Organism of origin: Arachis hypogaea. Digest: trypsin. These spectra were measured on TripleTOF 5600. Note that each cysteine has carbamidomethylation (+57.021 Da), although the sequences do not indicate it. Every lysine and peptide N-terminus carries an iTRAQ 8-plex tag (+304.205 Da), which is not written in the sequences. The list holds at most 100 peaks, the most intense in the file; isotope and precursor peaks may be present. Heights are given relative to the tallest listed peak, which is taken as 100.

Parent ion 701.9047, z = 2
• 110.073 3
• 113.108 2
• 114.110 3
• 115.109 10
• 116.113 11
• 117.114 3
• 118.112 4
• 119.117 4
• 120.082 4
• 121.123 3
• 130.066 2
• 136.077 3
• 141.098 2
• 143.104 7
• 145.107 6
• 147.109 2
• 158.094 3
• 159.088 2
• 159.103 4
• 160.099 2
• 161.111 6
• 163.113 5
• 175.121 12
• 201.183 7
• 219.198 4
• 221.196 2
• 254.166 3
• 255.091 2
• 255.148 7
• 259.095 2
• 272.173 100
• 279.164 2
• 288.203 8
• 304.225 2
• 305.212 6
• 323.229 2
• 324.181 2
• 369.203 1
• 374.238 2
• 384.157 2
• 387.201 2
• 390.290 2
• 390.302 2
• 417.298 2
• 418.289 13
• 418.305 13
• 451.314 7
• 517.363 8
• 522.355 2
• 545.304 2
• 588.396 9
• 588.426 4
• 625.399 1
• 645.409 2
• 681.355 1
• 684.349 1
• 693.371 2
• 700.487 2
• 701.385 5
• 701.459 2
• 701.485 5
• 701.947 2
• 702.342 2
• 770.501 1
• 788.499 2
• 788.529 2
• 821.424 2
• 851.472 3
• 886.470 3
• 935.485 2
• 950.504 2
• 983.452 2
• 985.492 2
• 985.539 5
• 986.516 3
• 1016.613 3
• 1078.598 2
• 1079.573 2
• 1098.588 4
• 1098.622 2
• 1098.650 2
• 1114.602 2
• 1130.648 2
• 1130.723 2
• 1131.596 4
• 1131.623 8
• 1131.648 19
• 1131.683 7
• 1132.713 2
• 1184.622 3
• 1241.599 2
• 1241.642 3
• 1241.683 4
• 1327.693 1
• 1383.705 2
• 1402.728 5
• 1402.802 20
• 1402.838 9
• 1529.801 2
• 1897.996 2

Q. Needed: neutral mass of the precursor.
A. Computed: 1401.795 Da. Method: (m/z − 1.00728) × 2.

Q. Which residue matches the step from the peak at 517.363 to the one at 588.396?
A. That is a gap of 71.033, so it matches alanine (A) (residue mass 71.037).

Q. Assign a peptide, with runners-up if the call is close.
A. IVAISLDDPR
Estimated probability: 99%

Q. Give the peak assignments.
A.
* 113.108 = reporter ion
* 114.110 = reporter ion
* 115.109 = reporter ion
* 116.113 = reporter ion
* 117.114 = reporter ion
* 118.112 = reporter ion
* 119.117 = reporter ion
* 121.123 = reporter ion
* 158.094 = y1-NH3
* 175.121 = y1
* 255.148 = y2-NH3
* 272.173 = y2
* 305.212 = tag ion
* 387.201 = y3
* 390.302 = a1
* 418.289 = b1
* 517.363 = b2
* 588.396 = b3
* 770.501 = b5-H2O
* 788.529 = b5
* 886.470 = y8
* 985.539 = y9
* 1016.613 = b7
* 1131.648 = b8